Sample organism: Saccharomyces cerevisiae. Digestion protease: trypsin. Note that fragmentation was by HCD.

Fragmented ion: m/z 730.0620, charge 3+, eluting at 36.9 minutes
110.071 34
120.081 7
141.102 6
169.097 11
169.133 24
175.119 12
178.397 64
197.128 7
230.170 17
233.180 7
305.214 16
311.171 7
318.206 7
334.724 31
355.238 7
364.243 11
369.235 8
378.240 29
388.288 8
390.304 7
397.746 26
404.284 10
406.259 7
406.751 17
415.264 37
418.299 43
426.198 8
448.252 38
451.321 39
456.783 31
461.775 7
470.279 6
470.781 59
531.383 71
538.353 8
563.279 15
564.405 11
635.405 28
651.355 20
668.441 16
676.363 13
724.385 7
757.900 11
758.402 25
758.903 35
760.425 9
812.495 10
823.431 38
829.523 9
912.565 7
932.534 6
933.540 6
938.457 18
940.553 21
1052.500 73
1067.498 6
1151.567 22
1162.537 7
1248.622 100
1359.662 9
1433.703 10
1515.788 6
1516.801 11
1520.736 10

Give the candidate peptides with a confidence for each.
[+304.2071]-LIHSGQPVNDFIDTATR, probability 99%

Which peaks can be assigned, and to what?
1248.62 (y11); 1052.50 (y9); 531.38 (b2); 470.78 (b6^2); 418.30 (b1); 448.25 (y4); 823.43 (y7); 110.07 (imm(H)); 334.72 (b3^2); 378.24 (b4^2); 397.75 (b5-H2O^2); 169.13 (int. PV-CO); 1151.57 (y10); 940.55 (b6); 938.46 (y8); 406.75 (b5^2); 305.21 (intact tag); 668.44 (b3); 563.28 (y5); 676.36 (y6); 175.12 (y1); 1520.74 (y14); 1433.70 (y13); 812.50 (b5); 1359.66 (y12-NH3); 369.24 (b4-H2O^2); 426.20 (int. PVND); 724.39 (precursor-NH3^3); 912.57 (a6); 461.78 (b6-H2O^2); 390.30 (a1); 197.13 (int. PV); 311.17 (int. PVN); 120.08 (imm(F))

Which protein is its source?
Small ribosomal subunit protein uS3 (RPS3, P05750), residues 157 to 173.

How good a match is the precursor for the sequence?
m/z calculated: 730.0609. Resulting error: +1.5 ppm.